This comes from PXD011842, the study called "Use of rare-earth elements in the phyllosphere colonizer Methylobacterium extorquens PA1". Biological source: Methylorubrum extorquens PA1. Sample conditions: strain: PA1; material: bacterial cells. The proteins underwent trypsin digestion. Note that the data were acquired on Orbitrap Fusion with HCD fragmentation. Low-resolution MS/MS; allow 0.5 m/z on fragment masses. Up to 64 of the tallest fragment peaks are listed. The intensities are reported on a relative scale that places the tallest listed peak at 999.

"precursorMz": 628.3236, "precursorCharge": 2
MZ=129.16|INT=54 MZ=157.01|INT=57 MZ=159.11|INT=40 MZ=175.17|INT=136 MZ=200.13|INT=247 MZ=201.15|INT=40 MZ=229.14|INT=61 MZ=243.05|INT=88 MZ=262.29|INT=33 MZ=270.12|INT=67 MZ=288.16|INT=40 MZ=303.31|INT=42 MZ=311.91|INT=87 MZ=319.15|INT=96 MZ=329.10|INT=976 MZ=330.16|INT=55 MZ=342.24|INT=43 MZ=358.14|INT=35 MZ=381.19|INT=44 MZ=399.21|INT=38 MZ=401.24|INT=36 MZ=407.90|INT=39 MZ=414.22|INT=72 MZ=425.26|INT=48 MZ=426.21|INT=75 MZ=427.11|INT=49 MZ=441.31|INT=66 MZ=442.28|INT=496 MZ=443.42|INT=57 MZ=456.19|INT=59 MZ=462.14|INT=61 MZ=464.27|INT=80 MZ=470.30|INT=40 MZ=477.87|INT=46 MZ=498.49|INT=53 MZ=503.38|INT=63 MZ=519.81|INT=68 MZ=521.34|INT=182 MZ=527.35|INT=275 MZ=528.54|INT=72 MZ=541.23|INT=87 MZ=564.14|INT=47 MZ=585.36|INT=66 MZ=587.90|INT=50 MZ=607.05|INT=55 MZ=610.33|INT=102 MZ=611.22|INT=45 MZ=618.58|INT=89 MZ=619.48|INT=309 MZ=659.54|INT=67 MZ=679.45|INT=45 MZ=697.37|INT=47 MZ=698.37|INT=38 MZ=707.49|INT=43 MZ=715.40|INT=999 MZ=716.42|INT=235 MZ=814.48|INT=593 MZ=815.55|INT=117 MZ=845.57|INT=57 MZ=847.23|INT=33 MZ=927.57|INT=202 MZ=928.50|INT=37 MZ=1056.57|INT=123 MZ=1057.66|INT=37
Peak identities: y1 +R at 175.17, y4 +GTH at 470.30, y5 +G at 527.35, y7 +ST at 715.40, y8 +V at 814.48, y8(2+) at 407.90, y9 +L at 927.57, y9(2+) at 464.27, y10 +E at 1056.57, b2 +[Carbamyl]-GV at 200.13, b3 +E at 329.10, b4 +L at 442.28, y7-18 at 697.37, a4 at 414.22, b5 or b11(2+) at 541.23, b6-18 or y6-18 at 610.33, p-18(2+) at 619.48, b4 iso1 at 443.42, y5 iso1 at 528.54, y7 iso1 at 716.42, y8 iso1 at 815.55, y9 iso1 at 928.50, y10 iso1 at 1057.66
Candidates, best first:
1) [Carbamyl]-GVELVSTGGTHR | 85%
Modified residues: carbamylation on the N-terminus; Theoretical neutral mass: 1254.6317 Da; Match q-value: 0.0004; Taxon: Methylorubrum extorquens; Residues the ladder does not order: G1-V2, S6-T7, G9-H11